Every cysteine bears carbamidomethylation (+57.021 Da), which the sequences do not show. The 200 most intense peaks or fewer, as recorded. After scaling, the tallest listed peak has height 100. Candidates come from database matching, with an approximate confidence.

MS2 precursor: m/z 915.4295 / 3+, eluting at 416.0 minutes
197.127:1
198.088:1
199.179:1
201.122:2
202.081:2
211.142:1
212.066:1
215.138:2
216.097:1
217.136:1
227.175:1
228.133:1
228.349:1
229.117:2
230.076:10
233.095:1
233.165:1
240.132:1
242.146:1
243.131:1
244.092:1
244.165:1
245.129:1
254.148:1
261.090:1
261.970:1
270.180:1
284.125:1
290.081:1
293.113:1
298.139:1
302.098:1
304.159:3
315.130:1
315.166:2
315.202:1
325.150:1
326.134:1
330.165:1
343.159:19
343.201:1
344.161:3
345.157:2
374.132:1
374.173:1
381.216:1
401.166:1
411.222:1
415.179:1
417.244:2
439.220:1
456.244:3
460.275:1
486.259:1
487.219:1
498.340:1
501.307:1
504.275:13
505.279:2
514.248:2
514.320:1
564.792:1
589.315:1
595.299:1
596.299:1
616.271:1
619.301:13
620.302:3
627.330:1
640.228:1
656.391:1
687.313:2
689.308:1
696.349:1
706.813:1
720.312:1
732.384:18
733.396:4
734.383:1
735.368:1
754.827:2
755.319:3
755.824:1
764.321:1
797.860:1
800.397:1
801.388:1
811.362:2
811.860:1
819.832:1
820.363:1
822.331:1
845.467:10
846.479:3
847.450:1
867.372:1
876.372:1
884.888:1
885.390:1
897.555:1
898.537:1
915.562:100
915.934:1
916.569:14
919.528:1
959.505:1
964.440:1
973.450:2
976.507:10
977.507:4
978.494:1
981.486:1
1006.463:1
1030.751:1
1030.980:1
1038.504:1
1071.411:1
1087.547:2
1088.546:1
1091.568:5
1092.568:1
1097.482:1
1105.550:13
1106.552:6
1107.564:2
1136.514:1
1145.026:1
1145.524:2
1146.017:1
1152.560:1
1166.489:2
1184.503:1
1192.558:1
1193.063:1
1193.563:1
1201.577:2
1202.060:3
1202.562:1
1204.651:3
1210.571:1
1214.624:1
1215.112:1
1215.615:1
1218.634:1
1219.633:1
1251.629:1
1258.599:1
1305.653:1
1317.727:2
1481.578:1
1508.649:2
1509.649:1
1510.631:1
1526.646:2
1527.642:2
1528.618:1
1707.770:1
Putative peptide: NDILCAIHTNGDDSIEMILDSIER
Match confidence: 0.99
Elemental formula: C113H186N32O43S2
Error: -4.6 ppm
Share of listed intensity explained: 50%
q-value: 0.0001
Source protein: Amidohydrolase 3 domain-containing protein (TRIADDRAFT_62053, B3SCP8)
Precursor neutral mass: 2743.267 Da
Residues the ladder does not order: N1-D2, H8-T9, N10-D13, E23-R24
Fragment ions: 198.088 internal TN-H2O | 199.179 internal IL-CO | 201.122 internal SI | 202.081 a2 | 212.066 b2-H2O | 215.138 internal IE-CO | 216.097 internal TN | 217.136 internal MI-CO | 227.175 internal IL | 229.117 internal DI | 230.076 b2 | 233.095 internal EM-CO | 243.131 internal IE | 245.129 internal MI | 261.090 internal EM | 304.159 y2 | 315.166 a3 | 325.150 b3-H2O | 326.134 b3-NH3 | 330.165 internal SIE | 343.159 b3 | 344.161 b3 M+1 | 345.157 internal LCA | 374.173 internal IEM | 417.244 y3 | 439.220 b4-NH3 | 456.244 b4 | 486.259 y4-H2O | 504.275 y4 | 505.279 y4 M+1 | 616.271 b5 | 619.301 y5 | 620.302 y5 M+1 | 687.313 b6 | 720.312 b13++ | 732.384 y6 | 754.827 b14-H2O++ | 755.319 b14-NH3++ | 755.824 b14-NH3++ M+1 | 800.397 b7 | 811.362 b15-H2O++ | 811.860 b15-H2O++ M+1 | 820.363 b15++ | 845.467 y7 | 876.372 b16-NH3++ | 884.888 b16++ | 885.390 b16++ M+1 | 964.440 y17-NH3++ | 976.507 y8 | 977.507 y8 M+1 | 1038.504 b9 | 1087.547 y9-H2O | 1088.546 y9-H2O M+1 | 1105.550 y9 | 1106.552 y9 M+1 | 1107.564 y9 M+2 | 1136.514 y20-NH3++ | 1145.026 y20++ | 1193.063 y21-NH3++ | 1193.563 y21-NH3++ M+1 | 1201.577 y21++ | 1218.634 y10 | 1305.653 y11 | 1508.649 b14-H2O | 1509.649 b14-H2O M+1 | 1526.646 b14 | 1527.642 b14 M+1

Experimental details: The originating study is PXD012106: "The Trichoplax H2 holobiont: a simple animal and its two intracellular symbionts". This one is from Trichoplax sp. H2. The sample: material: whole animals. The enzyme used for digestion was trypsin. The instrument was Q Exactive, and the fragmentation method was HCD.